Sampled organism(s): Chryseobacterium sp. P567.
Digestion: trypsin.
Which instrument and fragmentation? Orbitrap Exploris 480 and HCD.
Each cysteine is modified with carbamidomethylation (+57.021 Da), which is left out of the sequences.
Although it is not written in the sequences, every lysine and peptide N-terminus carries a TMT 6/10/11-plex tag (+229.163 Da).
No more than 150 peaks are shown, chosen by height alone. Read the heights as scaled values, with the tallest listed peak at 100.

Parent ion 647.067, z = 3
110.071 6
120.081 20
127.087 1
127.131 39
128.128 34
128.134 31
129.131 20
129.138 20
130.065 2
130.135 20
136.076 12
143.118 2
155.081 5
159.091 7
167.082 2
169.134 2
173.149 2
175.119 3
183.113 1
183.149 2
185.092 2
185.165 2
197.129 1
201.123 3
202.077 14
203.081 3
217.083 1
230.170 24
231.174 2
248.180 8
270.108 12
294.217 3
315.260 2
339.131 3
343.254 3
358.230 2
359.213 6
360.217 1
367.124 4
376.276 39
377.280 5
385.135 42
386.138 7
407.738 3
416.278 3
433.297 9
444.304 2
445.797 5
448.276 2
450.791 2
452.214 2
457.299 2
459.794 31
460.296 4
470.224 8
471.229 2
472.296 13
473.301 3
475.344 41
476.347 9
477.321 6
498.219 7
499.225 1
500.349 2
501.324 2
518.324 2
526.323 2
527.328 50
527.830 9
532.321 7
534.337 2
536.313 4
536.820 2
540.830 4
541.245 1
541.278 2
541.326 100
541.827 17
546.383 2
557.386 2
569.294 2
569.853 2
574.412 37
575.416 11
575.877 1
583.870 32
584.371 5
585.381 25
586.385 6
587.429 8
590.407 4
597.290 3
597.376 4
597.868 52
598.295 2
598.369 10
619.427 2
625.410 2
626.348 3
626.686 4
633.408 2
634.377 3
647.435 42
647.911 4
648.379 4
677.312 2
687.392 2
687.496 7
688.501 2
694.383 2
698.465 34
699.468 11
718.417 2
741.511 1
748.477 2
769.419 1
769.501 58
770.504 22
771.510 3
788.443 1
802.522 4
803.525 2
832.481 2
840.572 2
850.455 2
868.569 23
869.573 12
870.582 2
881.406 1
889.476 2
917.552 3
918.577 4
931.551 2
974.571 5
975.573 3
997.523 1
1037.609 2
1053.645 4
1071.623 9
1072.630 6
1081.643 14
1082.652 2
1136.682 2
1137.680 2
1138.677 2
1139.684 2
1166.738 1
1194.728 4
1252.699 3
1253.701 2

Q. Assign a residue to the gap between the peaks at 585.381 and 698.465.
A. Gap 113.084: leucine or isoleucine (L/I), residue mass 113.084.

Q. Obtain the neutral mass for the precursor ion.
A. Result 1938.179 Da; calc: (m/z − 1.00728) × 3.

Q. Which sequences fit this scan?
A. EIILAVPGDDIVVK
P(correct): 99%

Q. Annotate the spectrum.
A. 769.501 [b5+] | 385.135 [int(PGDD)] | 475.344 [y2+] | 127.131 [reporter ion] | 376.276 [y1+] | 574.412 [y3+] | 698.465 [b4+] | 128.128 [reporter ion] | 128.134 [reporter ion] | 585.381 [b3+] | 230.170 [intact tag] | 868.569 [b6+] | 770.504 [b5+ isotope] | 129.131 [reporter ion] | 130.135 [reporter ion] | 129.138 [reporter ion] | 472.296 [b2+] | 270.108 [int(PGD)] | 869.573 [b6+ isotope] | 699.468 [b4+ isotope] | 575.416 [y3+ isotope] | 1071.623 [y8+] | 476.347 [y2+ isotope] | 498.219 [int(PGDDI)] | 687.496 [y4+] | 386.138 [int(PGDD) isotope] | 359.213 [b1+] | 1072.630 [y8+ isotope] | 586.385 [b3+ isotope] | 974.571 [y7+] | 377.280 [y1+ isotope] | 536.313 [y8++] | 802.522 [y5+] | 917.552 [y6+] | 597.290 [int(PGDDIV)] | 771.510 [b5+ 2nd isotope] | 975.573 [y7+ isotope] | 1252.699 [b10+] | 473.301 [b2+ isotope] | 1138.677 [b9+ isotope] | 688.501 [y4+ isotope] | 1253.701 [b10+ isotope] | 803.525 [y5+ isotope] | 557.386 [a3+] | 840.572 [a6+] | 536.820 [y8++ isotope] | 1139.684 [b9+ 2nd isotope] | 1137.680 [b9+] | 231.174 [intact tag isotope] | 870.582 [b6+ 2nd isotope] | 598.295 [int(PGDDIV) isotope] | 444.304 [a2+] | 741.511 [a5+] | 360.217 [b1+ isotope] | 499.225 [int(PGDDI) isotope]

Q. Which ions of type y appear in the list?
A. y1, y2, y3, y4, y5, y6, y7 and y8.

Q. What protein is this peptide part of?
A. Ribosome-associated translation inhibitor RaiA (EG352_12395, A0A1Z3W4Y5, Chryseobacterium indologenes), residues 55 to 68; number of other genes with the same peptide: 4.

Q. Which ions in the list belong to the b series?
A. b1, b2, b3, b4, b5, b6, b9 and b10.